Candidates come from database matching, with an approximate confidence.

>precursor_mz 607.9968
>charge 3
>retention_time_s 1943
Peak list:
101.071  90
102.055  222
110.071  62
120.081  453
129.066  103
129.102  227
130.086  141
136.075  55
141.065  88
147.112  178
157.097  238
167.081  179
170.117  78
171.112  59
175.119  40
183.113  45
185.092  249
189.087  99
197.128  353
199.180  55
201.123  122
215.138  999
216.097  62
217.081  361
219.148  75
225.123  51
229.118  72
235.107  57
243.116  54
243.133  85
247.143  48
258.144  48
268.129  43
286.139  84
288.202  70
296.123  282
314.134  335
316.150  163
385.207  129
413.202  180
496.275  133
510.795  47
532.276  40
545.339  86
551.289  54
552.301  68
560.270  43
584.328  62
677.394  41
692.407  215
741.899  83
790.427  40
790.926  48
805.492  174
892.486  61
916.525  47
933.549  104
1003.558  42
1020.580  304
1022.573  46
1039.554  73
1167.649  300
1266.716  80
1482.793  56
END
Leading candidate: ELPSEVFSQLFRLEK (firm, 99%)
Modified residues: none
Calculated mass: 1820.9672 Da
Intensity explained: 79%
Protein match: Carboxypeptidase N subunit 2 (CPN2, A0A9L0SFU2)
Location: 274-288
Observed mass: 1820.969 Da
Order taken from the database: E1-L2, S4-E5, R12-E14
Matched peaks: 147.112 = y_1, 545.339 = y_4, 692.407 = y_5, 805.492 = y_6, 933.549 = y_7, 1020.580 = y_8, 510.795 = y_8++, 1167.649 = y_9, 584.328 = y_9++, 1266.716 = y_10, 1482.793 = y_12, 741.899 = y_12++, 790.427 = y_13++, 243.133 = b_2, 129.102 = y_1-H2O, 130.086 = y_1-NH3, 258.144 = y_2-H2O, 916.525 = y_7-NH3, 1003.558 = y_8-NH3, 225.123 = b_2-H2O, 102.055 = a_1, 215.138 = a_2, 157.097 = internal PS-CO, 167.081 = internal PS-H2O, 185.092 = internal PS, 189.087 = internal SE-CO, 201.123 = internal EV-CO, 216.097 = internal SQ, 217.081 = internal SE, 219.148 = internal VF-CO, 229.118 = internal EV, 235.107 = internal FS, 247.143 = internal VF, 296.123 = internal PSE-H2O, 314.134 = internal PSE, 316.150 = internal SEV, 413.202 = internal PSEV, 560.270 = internal PSEVF, 101.071 = immonium Q, 120.081 = immonium F, 790.926 = y_13++ M+1

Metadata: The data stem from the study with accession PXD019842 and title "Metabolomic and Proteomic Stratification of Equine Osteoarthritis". In terms of species, the sample is from Equus caballus. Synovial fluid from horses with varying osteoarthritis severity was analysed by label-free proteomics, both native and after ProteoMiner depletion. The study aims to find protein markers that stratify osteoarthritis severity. Experimental condition: material: synovial fluid; extract: ProteoMiner depleted. For digestion, trypsin was used. The instrument was Q Exactive.